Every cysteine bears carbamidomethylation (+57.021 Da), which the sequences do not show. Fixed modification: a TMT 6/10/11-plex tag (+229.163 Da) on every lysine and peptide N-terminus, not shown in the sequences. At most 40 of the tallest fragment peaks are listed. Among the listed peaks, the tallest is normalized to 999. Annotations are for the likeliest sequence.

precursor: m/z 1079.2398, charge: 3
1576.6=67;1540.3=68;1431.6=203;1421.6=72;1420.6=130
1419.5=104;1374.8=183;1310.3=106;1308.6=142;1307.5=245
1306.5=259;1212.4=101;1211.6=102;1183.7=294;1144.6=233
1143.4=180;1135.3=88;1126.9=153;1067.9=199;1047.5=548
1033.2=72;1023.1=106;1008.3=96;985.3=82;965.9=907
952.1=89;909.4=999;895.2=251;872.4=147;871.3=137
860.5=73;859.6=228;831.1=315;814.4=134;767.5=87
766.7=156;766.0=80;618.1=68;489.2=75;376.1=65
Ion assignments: 489.2: y2 +LK, 618.1: y3 +E, 814.4: y5 +PV, 871.3: y6 +G, 985.3: y7 +N, 1143.4: y9 +GT, 1306.5: y10 +Y, 1419.5: y11 +I, 1135.3: b8, 766.7: b12++, 831.1: b13++ +E, 859.6: b14++ +G, 965.9: b16++ +VI, 1047.5: b17++ +Y, 1211.6: b21++, 909.4: b6 or b15++, 1307.5: y10 isotope
Interpretation: SSFVCVILSHGDEGVIYGTNGPVELK, confident
PTMs: only the fixed ones
Calculated monoisotopic mass: 3234.7000 Da
Precursor mass error: -0.8 ppm
Cleavages seen: 12 of 25
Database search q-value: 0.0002
Taxon: Mus musculus
Neutral mass: 3234.698 Da
Residues whose order the peaks leave open: S1-L8, S9-D12, G18-T19, P22-V23, L25-K26

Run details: The sample under study is from Mus musculus. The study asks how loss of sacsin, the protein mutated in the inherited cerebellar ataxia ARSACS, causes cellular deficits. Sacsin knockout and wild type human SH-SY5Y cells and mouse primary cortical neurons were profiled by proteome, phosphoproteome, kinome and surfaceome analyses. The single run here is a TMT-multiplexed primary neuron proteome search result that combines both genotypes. The peptides result from digestion with trypsin. Fragmentation used: CID. Fragment masses are of low resolution, good to about 0.5 m/z.